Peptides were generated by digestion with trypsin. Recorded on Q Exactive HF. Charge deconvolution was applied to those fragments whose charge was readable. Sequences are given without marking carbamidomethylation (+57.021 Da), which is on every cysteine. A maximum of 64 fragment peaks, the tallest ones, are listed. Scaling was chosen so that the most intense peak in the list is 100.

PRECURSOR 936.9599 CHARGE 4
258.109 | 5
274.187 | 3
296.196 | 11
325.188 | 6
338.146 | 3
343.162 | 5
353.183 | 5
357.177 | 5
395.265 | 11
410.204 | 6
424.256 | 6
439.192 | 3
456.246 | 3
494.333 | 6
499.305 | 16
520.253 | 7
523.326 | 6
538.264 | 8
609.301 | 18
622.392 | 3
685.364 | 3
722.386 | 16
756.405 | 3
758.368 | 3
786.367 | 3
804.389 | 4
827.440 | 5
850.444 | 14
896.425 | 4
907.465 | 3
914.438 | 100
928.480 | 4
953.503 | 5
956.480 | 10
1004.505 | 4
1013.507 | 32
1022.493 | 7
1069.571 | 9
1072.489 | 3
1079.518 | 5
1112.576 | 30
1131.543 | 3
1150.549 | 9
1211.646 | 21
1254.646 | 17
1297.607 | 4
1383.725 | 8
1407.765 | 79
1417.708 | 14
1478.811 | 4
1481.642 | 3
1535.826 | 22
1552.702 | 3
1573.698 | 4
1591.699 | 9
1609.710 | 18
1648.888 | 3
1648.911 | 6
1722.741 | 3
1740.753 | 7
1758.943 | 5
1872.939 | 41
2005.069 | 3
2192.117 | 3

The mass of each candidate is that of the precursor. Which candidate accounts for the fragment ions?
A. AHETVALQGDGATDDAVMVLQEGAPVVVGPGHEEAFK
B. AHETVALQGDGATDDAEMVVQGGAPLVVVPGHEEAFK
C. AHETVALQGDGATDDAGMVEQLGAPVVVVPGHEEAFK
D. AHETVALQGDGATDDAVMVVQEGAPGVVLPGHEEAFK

C, which is AHETVALQGDGATDDAGMVEQLGAPVVVVPGHEEAFK.

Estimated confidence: 99%
Assigned peaks: y8 = 914.438; y9 +V = 1013.507; y10 +V = 1112.576; y11 +V = 1211.646; y13 +PV = 1407.765; y14 +A = 1478.811; y15 +G = 1535.826; y16 +L = 1648.911; y18++ +EQ = 953.503; y19 +V = 2005.069; b3 +AHE = 338.146; b4 +T = 439.192; b5 +V = 538.264; b6 +A = 609.301; b7 +L = 722.386; b8 +Q = 850.444; b9 +G = 907.465; b10 +D = 1022.493; b11 +G = 1079.518; b12 +A = 1150.549; b15 +TDD = 1481.642; b16 +A = 1552.702; b17 +G = 1609.710; b18 +M = 1740.753; y8-H2O = 896.425; y17-H2O = 1758.943; b5-H2O = 520.253; b17-H2O = 1591.699; b18-H2O = 1722.741; int(EQ) = 258.109; int(PVV) = 296.196; int(GAPV) = 325.188; int(VEQ) = 357.177; int(PVVV) = 395.265; int(PVVVV) = 494.333